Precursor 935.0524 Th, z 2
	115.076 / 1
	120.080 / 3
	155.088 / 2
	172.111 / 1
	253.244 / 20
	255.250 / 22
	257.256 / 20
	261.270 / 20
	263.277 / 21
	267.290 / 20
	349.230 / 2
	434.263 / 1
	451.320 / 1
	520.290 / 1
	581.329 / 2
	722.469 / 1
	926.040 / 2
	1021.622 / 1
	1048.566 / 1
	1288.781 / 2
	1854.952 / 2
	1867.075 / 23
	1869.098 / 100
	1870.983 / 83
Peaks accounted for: 120.080 -> F immonium, 451.320 -> y1, 581.329 -> b2, 722.469 -> y4, 926.040 -> precursor-H2O(2+), 1021.622 -> y7, 1048.566 -> b7, 1288.781 -> y10, 1869.098 -> precursor
Top candidate: (tmtpro)-EFPGLAEVTVAK(tmtpro) [90%]
Chemical formula: C74[13C]14H143N15[15N]4O24; Calculated monoisotopic mass: 1868.0904 Da; Intensity explained: 32%; Cleavages seen: 5 of 11; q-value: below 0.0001; Measured neutral mass: 1868.090 Da

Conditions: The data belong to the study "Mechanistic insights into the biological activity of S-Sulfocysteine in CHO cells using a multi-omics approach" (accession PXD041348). Source organism: Cricetulus griseus. Recorded for this sample: run type: fraction series; strain: CHO-K1 GS; material: cells; extract: tryptic peptides, high pH reversed-phase fraction; fraction: fraction 3. Proteins were subjected to digestion with trypsin. Instrument | timsTOF Pro.